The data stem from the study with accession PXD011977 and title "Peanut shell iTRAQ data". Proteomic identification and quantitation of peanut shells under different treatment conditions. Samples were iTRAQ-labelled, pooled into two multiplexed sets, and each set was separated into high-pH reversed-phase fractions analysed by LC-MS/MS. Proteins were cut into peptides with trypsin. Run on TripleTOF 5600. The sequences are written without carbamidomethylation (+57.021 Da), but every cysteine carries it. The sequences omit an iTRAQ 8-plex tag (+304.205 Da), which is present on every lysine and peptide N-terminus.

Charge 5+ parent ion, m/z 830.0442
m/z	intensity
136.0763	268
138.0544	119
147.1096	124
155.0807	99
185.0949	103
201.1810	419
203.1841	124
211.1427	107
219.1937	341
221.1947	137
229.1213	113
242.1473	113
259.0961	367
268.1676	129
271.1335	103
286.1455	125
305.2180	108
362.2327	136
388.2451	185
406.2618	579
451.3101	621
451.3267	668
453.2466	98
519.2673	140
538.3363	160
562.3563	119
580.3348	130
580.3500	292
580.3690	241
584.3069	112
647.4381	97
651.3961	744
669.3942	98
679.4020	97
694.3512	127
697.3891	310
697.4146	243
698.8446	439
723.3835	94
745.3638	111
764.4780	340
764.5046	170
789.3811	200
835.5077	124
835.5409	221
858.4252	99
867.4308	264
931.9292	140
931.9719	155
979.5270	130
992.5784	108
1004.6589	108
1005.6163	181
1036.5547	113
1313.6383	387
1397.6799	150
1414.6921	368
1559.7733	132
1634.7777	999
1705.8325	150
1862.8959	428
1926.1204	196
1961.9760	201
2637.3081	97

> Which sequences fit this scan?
{"TPGHPENFETYGVEVTTGPLGQGIANAVGLALAEK": 0.99}

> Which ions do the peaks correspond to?
136.08: Imm-Y
155.08: internal PG
211.14: internal PL
242.15: internal GIA
406.26: b1
451.31: y1
453.25: b6-H2O++
519.27: b7++
562.36: y2-H2O
580.37: y2
651.40: y3
669.39: a4
697.39: b4
698.84: b10-H2O++
764.48: y4
789.38: b11++
835.51: y5
858.43: b13-H2O++
867.43: b13++
931.93: b14++
1005.62: y7
1313.64: b9
1397.68: b10-NH3
1414.69: b10
1559.77: b11-H2O
1634.78: b12
1862.90: b14
1926.12: y17
1961.98: b15

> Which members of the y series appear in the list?
y1, y2, y3, y4, y5, y7 and y17.